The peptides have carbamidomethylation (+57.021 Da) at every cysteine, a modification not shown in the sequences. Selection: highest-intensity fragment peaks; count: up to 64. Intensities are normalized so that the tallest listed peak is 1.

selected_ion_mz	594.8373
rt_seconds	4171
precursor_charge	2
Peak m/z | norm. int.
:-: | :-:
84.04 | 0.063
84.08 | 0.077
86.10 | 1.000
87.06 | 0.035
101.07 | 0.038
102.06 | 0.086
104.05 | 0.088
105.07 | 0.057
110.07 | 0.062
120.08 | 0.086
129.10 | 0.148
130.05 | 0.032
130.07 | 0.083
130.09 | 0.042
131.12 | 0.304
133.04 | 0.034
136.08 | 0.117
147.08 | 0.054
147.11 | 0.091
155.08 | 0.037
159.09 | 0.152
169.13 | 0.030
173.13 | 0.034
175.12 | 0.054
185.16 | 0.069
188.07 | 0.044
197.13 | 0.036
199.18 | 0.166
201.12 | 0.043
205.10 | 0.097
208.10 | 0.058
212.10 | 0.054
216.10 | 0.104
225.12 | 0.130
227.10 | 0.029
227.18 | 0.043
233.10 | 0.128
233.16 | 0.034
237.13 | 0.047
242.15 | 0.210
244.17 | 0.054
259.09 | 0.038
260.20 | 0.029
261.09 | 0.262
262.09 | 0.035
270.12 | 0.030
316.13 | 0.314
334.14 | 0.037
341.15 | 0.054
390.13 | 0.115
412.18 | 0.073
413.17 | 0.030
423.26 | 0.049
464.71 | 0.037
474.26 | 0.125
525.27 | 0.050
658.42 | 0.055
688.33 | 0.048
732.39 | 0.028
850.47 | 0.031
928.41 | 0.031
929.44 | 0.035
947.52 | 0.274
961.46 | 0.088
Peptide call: LQPNEAIYLK
Confidence: 99%
Other contenders: none
Molecular formula: C55H89N13O16; Intensity explained: 46%; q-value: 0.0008; Protein: Glucose-6-phosphate 1-dehydrogenase (NEMVEDRAFT_v1g246951, A7SRK6); Position in protein: 327-336; Protein's organism: Nematostella vectensis; Neutral mass: 1187.660 Da; Residues whose order the peaks leave open: L1-Q2, N4-I7
Interpreted peaks: 147.11 is y1, 260.20 is y2, 423.26 is y3, 850.47 is y7, 947.52 is y8, 474.26 is y8++, 242.15 is b2, 129.10 is y1-H2O, 130.09 is y1-NH3, 225.12 is b2-NH3, 341.15 is internal PNE, 412.18 is internal PNEA, 525.27 is internal PNEAI, 688.33 is internal PNEAIY, 84.04 is imm. E-H2O, 84.08 is imm. K-NH3, 86.10 is imm. L/I, 87.06 is imm. N, 101.07 is imm. Q, 102.06 is imm. E, 136.08 is imm. Y

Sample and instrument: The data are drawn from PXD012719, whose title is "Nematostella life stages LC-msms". The analysed material came from Nematostella vectensis. Digested with trypsin. Acquired on Q Exactive with HCD.